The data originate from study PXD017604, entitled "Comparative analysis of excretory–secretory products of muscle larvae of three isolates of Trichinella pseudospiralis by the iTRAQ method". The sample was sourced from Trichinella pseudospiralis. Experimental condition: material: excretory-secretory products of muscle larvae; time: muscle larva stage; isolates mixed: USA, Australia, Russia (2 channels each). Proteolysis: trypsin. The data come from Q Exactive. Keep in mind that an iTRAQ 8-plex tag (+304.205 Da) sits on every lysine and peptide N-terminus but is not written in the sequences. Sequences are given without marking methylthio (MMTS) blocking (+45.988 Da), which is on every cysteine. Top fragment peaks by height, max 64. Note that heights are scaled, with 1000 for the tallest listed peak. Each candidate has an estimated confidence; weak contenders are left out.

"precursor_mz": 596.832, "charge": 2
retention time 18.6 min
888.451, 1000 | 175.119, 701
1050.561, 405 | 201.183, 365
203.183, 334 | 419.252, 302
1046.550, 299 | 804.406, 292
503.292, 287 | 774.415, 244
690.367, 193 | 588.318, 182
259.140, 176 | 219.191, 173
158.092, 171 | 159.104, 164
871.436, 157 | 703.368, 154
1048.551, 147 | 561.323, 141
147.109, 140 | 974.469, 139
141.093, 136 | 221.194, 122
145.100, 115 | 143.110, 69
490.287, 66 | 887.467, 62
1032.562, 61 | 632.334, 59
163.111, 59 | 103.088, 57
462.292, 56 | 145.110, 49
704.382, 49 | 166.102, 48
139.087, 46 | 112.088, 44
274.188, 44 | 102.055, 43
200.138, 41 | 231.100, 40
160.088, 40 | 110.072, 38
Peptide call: NAAENITR
Reliability: 0.99
Monoisotopic mass: 1191.6515 Da | Backbone bonds with an ion: 6 of 7 | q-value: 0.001 | Protein: Alpha-1,4 glucan phosphorylase (GlyP, A0A0V1JKF4) | Protein positions: 277-284 | Taxon: Trichinella pseudospiralis | Neutral mass: 1191.649 Da | Residues the ladder does not order: I6-T7
Interpreted peaks:
mz,ion
175.119,y1+
503.292,y4+
632.334,y5+
703.368,y6+
774.415,y7+
419.252,b1+
490.287,b2+
561.323,b3+
690.367,b4+
804.406,b5+
158.092,y1-NH3+
259.140,y2-NH3+
462.292,a2+
588.318,p-NH3++
102.055,imm(E)
112.088,imm(R-NH3)